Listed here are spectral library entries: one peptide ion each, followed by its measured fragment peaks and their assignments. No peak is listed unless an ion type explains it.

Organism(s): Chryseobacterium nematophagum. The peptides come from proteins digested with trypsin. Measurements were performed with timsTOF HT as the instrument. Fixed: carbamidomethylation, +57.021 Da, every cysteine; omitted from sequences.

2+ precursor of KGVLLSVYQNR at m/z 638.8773
1276.741	100 = prec,
1148.643	9 = y10,
1091.626	4 = y9,
992.554	17 = y8,
879.469	24 = y7,
766.386	33 = y6,
697.463	2 = b7,
679.350	8 = y5,
669.472	1 = a7,
629.871	4 = prec-H2O++,
598.393	2 = b6,
580.286	8 = y4,
563.256	1 = y4-NH3,
511.359	4 = b5,
483.366	4 = a5,
417.225	1 = y3,
398.277	6 = b4,
370.282	3 = a4,
285.195	2 = b3,
267.183	1 = b3-H2O
ID confidence: 99%

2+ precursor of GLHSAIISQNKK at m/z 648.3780
1295.745	100 = prec,
1125.637	2 = y10,
1107.627	20 = y10-H2O,
1021.544	3 = b10,
988.577	43 = y9,
971.556	6 = y9-NH3,
907.497	3 = b9,
901.548	26 = y8,
883.524	3 = y8-H2O,
830.511	11 = y7,
779.433	3 = b8,
717.424	29 = y6,
692.407	13 = b7,
674.400	2 = b7-H2O,
664.415	2 = a7,
619.864	2 = y11++,
604.341	24 = y5,
587.320	4 = y5-NH3,
579.324	14 = b6,
466.244	13 = b5,
458.239	3 = int SQNK,
448.231	11 = b5-H2O,
438.244	3 = a5,
409.221	4 = int LHSA,
395.204	10 = b4,
389.252	7 = y3,
377.195	3 = b4-H2O,
372.225	2 = y3-NH3,
308.170	13 = b3,
290.164	4 = b6++,
275.206	3 = y2,
272.159	2 = int SAI
ID confidence: 99%